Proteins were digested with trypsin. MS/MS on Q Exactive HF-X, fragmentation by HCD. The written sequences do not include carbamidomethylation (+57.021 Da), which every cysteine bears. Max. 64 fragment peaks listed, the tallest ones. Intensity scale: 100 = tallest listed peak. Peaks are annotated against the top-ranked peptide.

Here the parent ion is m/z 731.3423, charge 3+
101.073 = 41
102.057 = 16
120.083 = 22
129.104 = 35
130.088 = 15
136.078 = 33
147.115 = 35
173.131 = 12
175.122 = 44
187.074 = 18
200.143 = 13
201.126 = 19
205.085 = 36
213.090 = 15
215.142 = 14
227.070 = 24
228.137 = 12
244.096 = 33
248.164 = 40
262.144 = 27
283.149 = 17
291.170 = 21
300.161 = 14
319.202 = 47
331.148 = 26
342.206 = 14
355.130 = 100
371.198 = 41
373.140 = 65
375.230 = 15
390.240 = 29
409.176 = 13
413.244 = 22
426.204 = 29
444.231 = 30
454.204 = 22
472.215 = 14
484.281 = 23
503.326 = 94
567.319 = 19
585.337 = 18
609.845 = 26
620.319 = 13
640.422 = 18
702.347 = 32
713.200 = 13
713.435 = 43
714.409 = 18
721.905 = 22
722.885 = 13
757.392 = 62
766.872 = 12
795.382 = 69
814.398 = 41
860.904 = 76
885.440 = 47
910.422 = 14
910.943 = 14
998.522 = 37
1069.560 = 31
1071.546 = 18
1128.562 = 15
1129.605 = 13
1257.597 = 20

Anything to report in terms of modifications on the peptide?
No reportable modification.

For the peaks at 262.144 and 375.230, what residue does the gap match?
The spacing of 113.086 matches leucine or isoleucine (L/I), whose residue mass is 113.084.

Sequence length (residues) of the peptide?
The peptide has 20 residues.

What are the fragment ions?
147.115 (y1), 262.144 (y2), 375.230 (y3), 620.319 (y5), 814.398 (y7), 885.440 (y8), 998.522 (y9), 1069.560 (y10), 702.347 (y13(2+)), 766.872 (y14(2+)), 795.382 (y15(2+)), 860.904 (y16(2+)), 373.140 (b3), 472.215 (b4), 129.104 (y1-H2O), 130.088 (y1-NH3), 227.070 (b2-H2O), 355.130 (b3-H2O), 454.204 (b4-H2O), 102.057 (a1), 244.096 (internal GEG), 101.073 (imm(Q)), 136.078 (imm(Y))

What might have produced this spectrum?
{"EDQVMGEGNYALAGHNMIDK": "confident"}